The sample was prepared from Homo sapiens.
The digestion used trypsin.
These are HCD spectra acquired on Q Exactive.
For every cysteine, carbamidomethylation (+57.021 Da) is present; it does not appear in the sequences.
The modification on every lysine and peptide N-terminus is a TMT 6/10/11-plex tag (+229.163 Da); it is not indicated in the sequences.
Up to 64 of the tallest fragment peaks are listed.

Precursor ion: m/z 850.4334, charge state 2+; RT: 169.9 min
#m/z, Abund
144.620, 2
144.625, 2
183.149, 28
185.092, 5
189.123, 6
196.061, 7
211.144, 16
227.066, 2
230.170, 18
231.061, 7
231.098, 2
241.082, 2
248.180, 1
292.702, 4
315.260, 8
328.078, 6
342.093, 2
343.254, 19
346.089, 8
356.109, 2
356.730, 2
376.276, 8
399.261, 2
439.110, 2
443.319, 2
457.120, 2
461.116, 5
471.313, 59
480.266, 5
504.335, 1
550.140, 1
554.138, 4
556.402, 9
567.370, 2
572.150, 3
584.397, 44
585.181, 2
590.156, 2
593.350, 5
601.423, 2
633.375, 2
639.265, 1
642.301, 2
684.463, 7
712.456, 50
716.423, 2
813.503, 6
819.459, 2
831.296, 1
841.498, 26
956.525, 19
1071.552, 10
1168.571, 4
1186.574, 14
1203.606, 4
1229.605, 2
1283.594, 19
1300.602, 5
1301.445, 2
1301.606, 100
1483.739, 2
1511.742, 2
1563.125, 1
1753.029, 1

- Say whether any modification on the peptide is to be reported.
  Negative.

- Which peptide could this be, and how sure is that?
  LQLQEDDDDPLIG, 99%

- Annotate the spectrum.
  * 183.149 = int PL-CO
* 189.123 = y2
* 211.144 = int PL
* 230.170 = cleaved tag
* 231.061 = int DD
* 315.260 = a1
* 343.254 = b1
* 346.089 = int DDD
* 399.261 = y4
* 443.319 = a2
* 461.116 = int DDDD
* 471.313 = b2
* 556.402 = a3
* 567.370 = b3-NH3
* 584.397 = b3
* 684.463 = a4
* 712.456 = b4
* 813.503 = a5
* 841.498 = b5
* 956.525 = b6
* 1071.552 = b7
* 1168.571 = b8-H2O
* 1186.574 = b8
* 1283.594 = b9-H2O
* 1301.606 = b9
* 1483.739 = a11
* 1511.742 = b11

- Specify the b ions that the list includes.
  b1, b2, b3, b4, b5, b6, b7, b8, b9 and b11.